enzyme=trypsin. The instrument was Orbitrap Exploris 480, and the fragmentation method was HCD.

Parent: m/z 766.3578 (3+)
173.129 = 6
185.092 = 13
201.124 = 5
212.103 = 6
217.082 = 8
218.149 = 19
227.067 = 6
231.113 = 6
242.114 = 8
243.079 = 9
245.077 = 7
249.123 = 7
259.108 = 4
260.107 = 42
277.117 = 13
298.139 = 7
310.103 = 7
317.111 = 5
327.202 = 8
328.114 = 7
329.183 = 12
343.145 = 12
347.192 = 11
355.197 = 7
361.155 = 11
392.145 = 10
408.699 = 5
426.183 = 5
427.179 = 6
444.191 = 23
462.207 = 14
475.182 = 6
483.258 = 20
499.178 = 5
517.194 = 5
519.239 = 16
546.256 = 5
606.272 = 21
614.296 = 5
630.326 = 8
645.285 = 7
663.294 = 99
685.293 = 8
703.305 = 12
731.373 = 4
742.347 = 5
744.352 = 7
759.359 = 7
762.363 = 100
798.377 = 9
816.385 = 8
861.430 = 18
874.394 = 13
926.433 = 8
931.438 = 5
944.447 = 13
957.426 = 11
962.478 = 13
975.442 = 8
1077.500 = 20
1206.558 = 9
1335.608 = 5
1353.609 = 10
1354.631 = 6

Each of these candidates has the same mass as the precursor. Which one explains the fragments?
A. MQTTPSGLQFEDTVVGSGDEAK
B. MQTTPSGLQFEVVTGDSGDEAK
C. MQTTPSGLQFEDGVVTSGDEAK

Final answer: A, MQTTPSGLQFEDTVVGSGDEAK. Match counts for b and y ions: 17 for A, 13 for B and 15 for C.

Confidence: 99%
Fragment ions: 185.092 is int PS; 201.124 is y2-NH3; 217.082 is int DT; 218.149 is y2; 227.067 is int ED-H2O; 242.114 is int PSG; 243.079 is b2-NH3; 245.077 is int ED; 249.123 is int FE-CO; 259.108 is int FE-H2O; 260.107 is b2; 277.117 is int FE; 317.111 is int GSGD; 329.183 is y3-H2O; 343.145 is b3-H2O; 347.192 is y3; 355.197 is int PSGL; 361.155 is b3; 392.145 is int FED; 444.191 is b4-H2O; 462.207 is b4; 483.258 is int PSGLQ; 519.239 is y5; 606.272 is y6; 630.326 is int PSGLQF; 645.285 is y7-H2O; 663.294 is y7; 685.293 is b7-H2O; 703.305 is b7; 744.352 is y8-H2O; 762.363 is y8; 798.377 is b8-H2O; 816.385 is b8; 861.430 is y9; 926.433 is b9-H2O; 944.447 is b9; 962.478 is y10; 1077.500 is y11; 1206.558 is y12; 1353.609 is y13